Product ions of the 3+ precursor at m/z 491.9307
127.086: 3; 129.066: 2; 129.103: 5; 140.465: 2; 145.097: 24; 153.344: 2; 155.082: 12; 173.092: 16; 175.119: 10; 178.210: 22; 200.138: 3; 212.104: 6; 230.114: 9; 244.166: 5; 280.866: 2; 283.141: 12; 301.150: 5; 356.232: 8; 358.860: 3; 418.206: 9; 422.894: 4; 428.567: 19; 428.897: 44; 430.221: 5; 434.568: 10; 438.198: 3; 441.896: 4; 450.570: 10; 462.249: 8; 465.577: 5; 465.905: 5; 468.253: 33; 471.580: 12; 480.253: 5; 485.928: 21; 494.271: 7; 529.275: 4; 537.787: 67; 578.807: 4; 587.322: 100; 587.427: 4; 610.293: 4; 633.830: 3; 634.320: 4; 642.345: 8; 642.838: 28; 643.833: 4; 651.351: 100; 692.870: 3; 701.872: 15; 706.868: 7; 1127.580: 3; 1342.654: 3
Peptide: ATQVSKGIRDNER
Confidence in the match: almost certain
Modifications: none | Matched intensity: 71% | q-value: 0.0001 | Residues whose order the peaks leave open: G7-D10, N11-E12
Annotated peaks:
587.32,y10²⁺
651.35,y11²⁺
537.79,y9²⁺
468.25,y12³⁺
642.84,y11-NH3²⁺
145.10,a2
485.93,precursor-H2O³⁺
173.09,b2
701.87,y12²⁺
283.14,b3-H2O
155.08,b2-H2O
434.57,y11³⁺
175.12,y1
230.11,int TQ
418.21,y3
642.35,y11-H2O²⁺
494.27,y8²⁺
212.10,int TQ-H2O
430.22,y7²⁺
301.15,b3
578.81,y10-NH3²⁺
529.28,y9-NH3²⁺
692.87,y12-H2O²⁺

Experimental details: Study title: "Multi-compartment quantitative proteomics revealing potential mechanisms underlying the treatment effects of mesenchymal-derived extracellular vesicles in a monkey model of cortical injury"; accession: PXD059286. The sample was prepared from Macaca mulatta. Sample details: material: depleted plasma; health: cortical injury of primary motor cortex; time: 14 days after injury (before second infusion). The peptides result from digestion with trypsin. The measurements used Orbitrap Fusion Lumos as the mass spectrometer and HCD for fragmentation.